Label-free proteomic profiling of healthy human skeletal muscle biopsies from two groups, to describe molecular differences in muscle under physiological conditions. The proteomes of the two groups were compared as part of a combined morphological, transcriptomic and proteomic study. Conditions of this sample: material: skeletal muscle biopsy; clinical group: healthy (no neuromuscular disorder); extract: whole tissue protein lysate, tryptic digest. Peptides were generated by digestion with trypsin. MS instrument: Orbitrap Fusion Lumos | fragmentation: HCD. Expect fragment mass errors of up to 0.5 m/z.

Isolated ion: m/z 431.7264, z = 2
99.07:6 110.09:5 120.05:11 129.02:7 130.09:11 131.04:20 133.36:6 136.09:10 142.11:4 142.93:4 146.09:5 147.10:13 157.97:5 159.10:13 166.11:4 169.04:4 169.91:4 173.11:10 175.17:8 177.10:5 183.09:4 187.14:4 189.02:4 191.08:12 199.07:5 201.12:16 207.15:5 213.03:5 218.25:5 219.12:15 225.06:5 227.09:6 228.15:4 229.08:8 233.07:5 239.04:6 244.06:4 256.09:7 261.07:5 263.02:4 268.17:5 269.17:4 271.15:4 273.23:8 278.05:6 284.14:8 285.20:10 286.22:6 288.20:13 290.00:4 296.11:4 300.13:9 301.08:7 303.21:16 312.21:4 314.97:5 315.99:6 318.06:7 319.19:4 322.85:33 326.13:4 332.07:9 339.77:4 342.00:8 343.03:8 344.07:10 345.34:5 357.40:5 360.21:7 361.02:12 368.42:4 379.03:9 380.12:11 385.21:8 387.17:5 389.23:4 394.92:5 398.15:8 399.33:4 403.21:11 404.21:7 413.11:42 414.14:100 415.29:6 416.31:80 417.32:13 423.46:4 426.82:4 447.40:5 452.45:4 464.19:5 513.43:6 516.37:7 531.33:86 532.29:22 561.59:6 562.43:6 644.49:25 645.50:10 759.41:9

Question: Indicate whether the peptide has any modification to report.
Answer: No, none.

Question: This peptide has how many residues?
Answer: It has 7 residues.

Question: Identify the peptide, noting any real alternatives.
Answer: CDIDIRK - secure, 99%

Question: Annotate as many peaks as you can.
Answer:
y1	147.10
y2	303.21
y3	416.31
y4	531.33
y5	644.49
y5(2+)	322.85
y6	759.41
b2	219.12
b3	332.07
y1-NH3	130.09
y2-H2O	285.20
b2-H2O	201.12
a2	191.08
y3 iso1	417.32
y4 iso1	532.29
y5 iso1	645.50

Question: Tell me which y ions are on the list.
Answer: y1, y2, y3, y4, y5 and y6.

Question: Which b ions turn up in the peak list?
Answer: b2 and b3.